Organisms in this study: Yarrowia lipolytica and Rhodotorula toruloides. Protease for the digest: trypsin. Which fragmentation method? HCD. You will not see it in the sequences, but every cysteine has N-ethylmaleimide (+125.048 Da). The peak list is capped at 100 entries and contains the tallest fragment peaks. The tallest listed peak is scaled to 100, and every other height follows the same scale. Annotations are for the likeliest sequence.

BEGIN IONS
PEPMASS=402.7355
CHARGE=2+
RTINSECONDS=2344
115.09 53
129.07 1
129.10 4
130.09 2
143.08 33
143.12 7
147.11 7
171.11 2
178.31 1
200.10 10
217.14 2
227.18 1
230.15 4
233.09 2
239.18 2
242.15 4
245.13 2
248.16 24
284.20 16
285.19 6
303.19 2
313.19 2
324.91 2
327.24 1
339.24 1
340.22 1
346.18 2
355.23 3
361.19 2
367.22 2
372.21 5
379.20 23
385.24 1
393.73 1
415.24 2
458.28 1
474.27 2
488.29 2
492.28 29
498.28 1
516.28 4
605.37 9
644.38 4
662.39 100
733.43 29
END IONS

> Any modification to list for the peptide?
No, none to report.

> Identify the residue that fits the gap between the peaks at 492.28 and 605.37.
The peaks are 113.09 apart, matching leucine or isoleucine (L/I) with residue mass 113.08.

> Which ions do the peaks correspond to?
147.11 y1 +K, 248.16 y2 +T, 379.20 y3 +M, 492.28 y4 +L, 605.37 y5 +L, 303.19 y5++, 662.39 y6 +G, 733.43 y7 +A, 367.22 y7++, 143.08 b2 +AA, 200.10 b3 +G, 313.19 b4 +L, 129.10 y1-H2O, 130.09 y1-NH3, 230.15 y2-H2O, 361.19 y3-H2O, 474.27 y4-H2O, 644.38 y6-H2O, 115.09 a2, 285.19 a4, 393.73 parent-H2O++, 129.07 int AG, 143.12 int GL-CO, 171.11 int GL, 217.14 int LM-CO, 227.18 int LL, 233.09 int MT, 242.15 int AGL, 245.13 int LM, 284.20 int GLL, 346.18 int LMT, 355.23 int AGLL, 415.24 int GLLM

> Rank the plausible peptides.
AAGLLMTK
Confidence: secure, 99%

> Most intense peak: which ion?
For m/z 662.39, the assignment is y6: the last 6 residues (GLLMTK), charge 1+.